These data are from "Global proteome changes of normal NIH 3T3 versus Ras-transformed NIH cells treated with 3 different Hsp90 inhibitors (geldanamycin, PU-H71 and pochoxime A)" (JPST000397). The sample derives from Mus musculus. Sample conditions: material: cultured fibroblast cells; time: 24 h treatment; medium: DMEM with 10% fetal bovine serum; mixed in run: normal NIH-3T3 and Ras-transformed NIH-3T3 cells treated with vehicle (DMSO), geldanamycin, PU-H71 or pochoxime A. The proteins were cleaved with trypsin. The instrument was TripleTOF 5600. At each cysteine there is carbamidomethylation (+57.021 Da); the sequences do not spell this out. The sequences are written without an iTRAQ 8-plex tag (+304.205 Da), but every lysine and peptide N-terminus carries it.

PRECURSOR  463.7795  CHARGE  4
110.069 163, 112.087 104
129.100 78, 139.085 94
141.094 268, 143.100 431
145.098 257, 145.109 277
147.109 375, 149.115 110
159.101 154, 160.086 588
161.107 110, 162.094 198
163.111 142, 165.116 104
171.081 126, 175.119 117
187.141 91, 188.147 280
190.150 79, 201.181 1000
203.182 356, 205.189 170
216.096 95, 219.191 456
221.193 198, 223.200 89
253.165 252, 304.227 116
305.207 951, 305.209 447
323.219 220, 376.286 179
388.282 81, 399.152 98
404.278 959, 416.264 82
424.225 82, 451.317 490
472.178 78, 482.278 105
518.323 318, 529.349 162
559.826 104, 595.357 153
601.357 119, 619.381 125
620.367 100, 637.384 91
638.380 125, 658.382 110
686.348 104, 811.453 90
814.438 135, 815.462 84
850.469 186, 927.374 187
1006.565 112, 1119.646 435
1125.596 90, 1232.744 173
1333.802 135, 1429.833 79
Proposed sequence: VTKEGAELQLR
Probability correct: 90%
Not ruled out: -
Elemental formula: C67[13C]14H142N22[15N]2O24 | Calculated monoisotopic mass: 1851.1039 Da | Share of listed intensity explained: 12% | Protein: Lysosomal alpha-glucosidase (Gaa, P70699) | Residues: 893-903 | Protein's organism: Mus musculus | Precursor neutral mass: 1851.089 Da | Residues the ladder does not order: T2-A6, Q9-L10
Annotated peaks: 112.087: Imm-R-NH3 | 175.119: y1 | 376.286: a1 | 404.278: b1 | 416.264: y3 | 529.349: y4 | 658.382: y5